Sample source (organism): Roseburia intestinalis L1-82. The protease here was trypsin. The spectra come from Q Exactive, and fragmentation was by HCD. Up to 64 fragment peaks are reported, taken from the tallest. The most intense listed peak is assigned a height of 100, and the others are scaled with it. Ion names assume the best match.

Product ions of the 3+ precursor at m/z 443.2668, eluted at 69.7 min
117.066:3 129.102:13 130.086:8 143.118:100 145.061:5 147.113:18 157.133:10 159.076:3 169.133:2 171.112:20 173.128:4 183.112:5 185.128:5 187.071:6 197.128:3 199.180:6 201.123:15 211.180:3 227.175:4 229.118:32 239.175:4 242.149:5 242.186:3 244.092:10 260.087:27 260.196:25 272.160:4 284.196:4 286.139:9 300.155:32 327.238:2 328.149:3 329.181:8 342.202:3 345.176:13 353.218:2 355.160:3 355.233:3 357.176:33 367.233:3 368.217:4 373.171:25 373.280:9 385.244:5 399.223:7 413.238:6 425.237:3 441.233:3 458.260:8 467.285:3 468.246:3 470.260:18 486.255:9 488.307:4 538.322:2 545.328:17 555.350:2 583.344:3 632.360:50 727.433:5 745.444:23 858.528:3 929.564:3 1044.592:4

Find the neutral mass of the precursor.
(m/z − 1.00728) × 3 = 1326.779 Da.

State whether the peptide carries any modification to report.
No modification to report.

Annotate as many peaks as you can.
117.066 int(SG-CO), 129.102 y1-H2O, 130.086 y1-NH3, 143.118 a2, 145.061 int(SG), 147.113 y1, 157.133 int(AI-CO), 159.076 int(DA-CO), 171.112 b2, 173.128 int(LS-CO), 183.112 int(LS-H2O), 185.128 int(AI), 187.071 int(DA), 199.180 int(II-CO), 201.123 int(LS), 227.175 int(II), 229.118 int(ID), 242.186 y2-H2O, 260.087 int(SGD), 260.196 y2, 284.196 b3, 286.139 int(GDI), 300.155 int(IDA), 342.202 int(IID), 373.171 int(LSGD), 373.280 y3, 385.244 int(AILS), 399.223 b4, 413.238 int(IIDA), 470.260 b5, 488.307 y4, 545.328 y5, 555.350 a6, 583.344 b6, 632.360 y6, 727.433 y7-H2O, 745.444 y7, 858.528 y8, 929.564 y9, 1044.592 y10

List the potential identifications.
GIIDAILSGDILK - confident

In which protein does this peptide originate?
Phosphoenolpyruvate carboxykinase (ATP) (pckA, C7GDF5), residues 451 to 463.

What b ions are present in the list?
b2, b3, b4, b5 and b6.

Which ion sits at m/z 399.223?
What appears at m/z 399.223 is b4, namely the first 4 residues (GIID), charge 1+.